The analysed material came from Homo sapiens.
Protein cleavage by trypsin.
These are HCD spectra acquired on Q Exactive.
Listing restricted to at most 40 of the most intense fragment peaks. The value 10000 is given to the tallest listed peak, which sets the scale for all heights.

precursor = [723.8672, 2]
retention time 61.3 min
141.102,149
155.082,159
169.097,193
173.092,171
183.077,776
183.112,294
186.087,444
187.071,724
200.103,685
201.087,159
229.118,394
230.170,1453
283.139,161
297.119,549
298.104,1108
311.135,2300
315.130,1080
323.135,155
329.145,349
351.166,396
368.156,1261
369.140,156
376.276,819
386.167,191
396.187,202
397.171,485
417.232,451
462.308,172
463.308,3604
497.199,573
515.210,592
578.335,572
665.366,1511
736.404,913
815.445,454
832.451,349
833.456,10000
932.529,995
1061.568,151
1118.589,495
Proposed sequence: EAQGEVPASDSK[+229.1629]
Est. probability: 99%
Elemental formula: C57[13C]4H100N15[15N]O24; Theoretical neutral mass: 1445.7201 Da; Error: -0.2 ppm; Intensity explained: 90%; Backbone bonds with an ion: 10 of 11; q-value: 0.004; Protein match: Sodium-dependent phosphate transport protein 2B (SLC34A2, O95436); Species: Homo sapiens; Residues the ladder does not order: E1-A2
Marked peaks: 833.46 y6 | 463.31 y2 | 311.14 b3-H2O | 665.37 y4 | 230.17 tag ion | 368.16 b4-H2O | 315.13 internal QGE | 932.53 y7 | 736.40 y5 | 376.28 y1 | 183.08 b2-H2O | 187.07 internal GE | 200.10 internal AQ | 515.21 b5 | 497.20 b5-H2O | 578.34 y3 | 297.12 internal QGE-H2O | 1118.59 y9 | 815.45 y6-H2O | 417.23 y6^2 | 186.09 internal QG | 229.12 internal EV | 329.15 b3 | 169.10 internal PA | 386.17 b4 | 173.09 a2 | 201.09 b2 | 369.14 b4-NH3 | 1061.57 y8 | 141.10 internal PA-CO